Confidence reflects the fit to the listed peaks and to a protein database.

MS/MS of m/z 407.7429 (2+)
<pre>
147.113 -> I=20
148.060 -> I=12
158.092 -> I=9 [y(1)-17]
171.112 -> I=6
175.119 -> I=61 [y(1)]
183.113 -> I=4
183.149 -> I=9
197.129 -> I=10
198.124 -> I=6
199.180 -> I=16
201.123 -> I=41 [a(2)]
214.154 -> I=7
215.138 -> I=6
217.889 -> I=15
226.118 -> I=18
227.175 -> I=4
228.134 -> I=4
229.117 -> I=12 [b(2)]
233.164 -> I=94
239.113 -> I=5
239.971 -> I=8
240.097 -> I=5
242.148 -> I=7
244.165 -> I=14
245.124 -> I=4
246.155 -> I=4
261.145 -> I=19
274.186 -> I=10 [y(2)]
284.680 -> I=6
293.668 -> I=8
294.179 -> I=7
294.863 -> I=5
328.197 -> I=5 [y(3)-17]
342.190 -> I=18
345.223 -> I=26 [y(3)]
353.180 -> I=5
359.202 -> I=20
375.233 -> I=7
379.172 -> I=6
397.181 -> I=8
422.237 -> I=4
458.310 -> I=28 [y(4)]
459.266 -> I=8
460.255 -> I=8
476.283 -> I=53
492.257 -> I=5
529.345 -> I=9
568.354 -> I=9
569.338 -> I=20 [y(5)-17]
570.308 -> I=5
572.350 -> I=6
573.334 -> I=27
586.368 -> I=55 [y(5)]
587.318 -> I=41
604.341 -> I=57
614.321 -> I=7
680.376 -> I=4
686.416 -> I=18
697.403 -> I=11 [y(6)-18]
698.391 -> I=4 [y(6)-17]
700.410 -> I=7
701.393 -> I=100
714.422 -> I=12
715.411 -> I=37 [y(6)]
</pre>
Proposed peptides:
1. VEQLAVR, very likely, 90%
Theoretical neutral mass: 813.4709 Da; Explained intensity: 29%; Bond coverage: 6 of 6; Observed mass: 813.471 Da; Order taken from the database: none

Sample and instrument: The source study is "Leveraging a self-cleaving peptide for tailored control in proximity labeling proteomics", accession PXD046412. The sample under study is from Homo sapiens. The sample: material: cells; extract: streptavidin pull-down of biotinylated proteins. Cleavage enzyme: trypsin. The mass spectrometer was Q Exactive HF. These are deconvoluted peaks, so an ion of higher charge, the precursor included, can appear at its 1+ m/z.